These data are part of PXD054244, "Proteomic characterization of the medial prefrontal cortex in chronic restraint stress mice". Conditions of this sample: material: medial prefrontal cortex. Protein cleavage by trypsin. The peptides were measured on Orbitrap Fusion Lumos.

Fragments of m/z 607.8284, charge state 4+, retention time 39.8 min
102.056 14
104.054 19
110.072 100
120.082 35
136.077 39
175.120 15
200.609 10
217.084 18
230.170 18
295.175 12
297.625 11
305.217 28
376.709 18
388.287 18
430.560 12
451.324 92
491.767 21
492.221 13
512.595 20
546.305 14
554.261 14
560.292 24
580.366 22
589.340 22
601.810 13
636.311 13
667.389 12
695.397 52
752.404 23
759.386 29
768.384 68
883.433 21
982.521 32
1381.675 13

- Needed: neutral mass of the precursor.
  Computed: 2427.284 Da. Method: (m/z − 1.00728) × 4.

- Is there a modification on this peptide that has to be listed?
  Yes. Reportable: a TMTpro tag on the N-terminus and a TMTpro tag on K15.

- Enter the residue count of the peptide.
  Length: 15 residues.

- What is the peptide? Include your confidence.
  [+304.2071]-FHYMVHTSLDVVDEK[+304.2071]
Est. probability: 99%

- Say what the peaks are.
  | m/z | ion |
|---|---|
| 451.324 | y1 |
| 580.366 | y2 |
| 695.397 | y3 |
| 589.340 | b2 |
| 295.175 | b2++ |
| 752.404 | b3 |
| 376.709 | b3++ |
| 883.433 | b4 |
| 982.521 | b5 |
| 491.767 | b5++ |
| 560.292 | b6++ |
| 768.384 | b10++ |
| 512.595 | b10+++ |
| 601.810 | b7-H2O++ |
| 759.386 | b10-H2O++ |
| 102.056 | immonium E |
| 104.054 | immonium M |
| 110.072 | immonium H |
| 120.082 | immonium F |
| 136.077 | immonium Y |
| 305.217 | whole tag |

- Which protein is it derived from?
  Trafficking protein particle complex subunit 2-like protein (Trappc2l, Q9JME7), residues 28 to 42.